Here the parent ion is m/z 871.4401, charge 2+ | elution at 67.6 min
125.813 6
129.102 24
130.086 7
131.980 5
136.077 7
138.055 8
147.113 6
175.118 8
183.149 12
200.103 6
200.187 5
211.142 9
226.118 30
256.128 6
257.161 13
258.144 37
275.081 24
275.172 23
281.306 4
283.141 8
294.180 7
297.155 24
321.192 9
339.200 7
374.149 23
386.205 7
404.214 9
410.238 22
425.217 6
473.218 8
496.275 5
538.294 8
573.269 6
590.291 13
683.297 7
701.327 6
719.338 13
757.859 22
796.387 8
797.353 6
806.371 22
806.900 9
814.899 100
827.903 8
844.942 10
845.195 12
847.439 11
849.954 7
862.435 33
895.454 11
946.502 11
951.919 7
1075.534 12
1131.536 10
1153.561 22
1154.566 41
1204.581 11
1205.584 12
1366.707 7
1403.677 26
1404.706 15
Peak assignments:
y1: 147.113
y2: 275.172
y3: 404.214
y4: 590.291
y5: 719.338
y6: 847.439
y7: 946.502
y8: 1075.534
y9: 1204.581
y11: 1403.677
y13++: 814.899
b2: 211.142
b3: 339.200
b4: 410.238
b5: 538.294
b7: 796.387
b8: 895.454
y1-H2O: 129.102
y1-NH3: 130.086
y2-H2O: 257.161
y2-NH3: 258.144
y3-H2O: 386.205
y4-NH3: 573.269
y5-H2O: 701.327
y12-NH3++: 757.859
y13-NH3++: 806.371
b3-H2O: 321.192
a2: 183.149
prec-H2O++: 862.435
int(QA): 200.103
int(PQ): 226.118
int(PQA): 297.155
int(PQAQ): 425.217
int(PQAQEE): 683.297
y9 13C: 1205.584
Assignment: LPQAQEEVKEWEQK (very high)
Molecular formula: C77H120N20O26
Theoretical neutral mass: 1740.8683 Da
Precursor mass error: -1.5 ppm
Share of listed intensity explained: 68%
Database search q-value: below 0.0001
Measured neutral mass: 1740.866 Da

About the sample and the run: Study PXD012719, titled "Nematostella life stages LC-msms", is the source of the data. organism=Nematostella vectensis. The enzyme used for digestion was trypsin. Fragmentation by HCD; spectra measured on Q Exactive.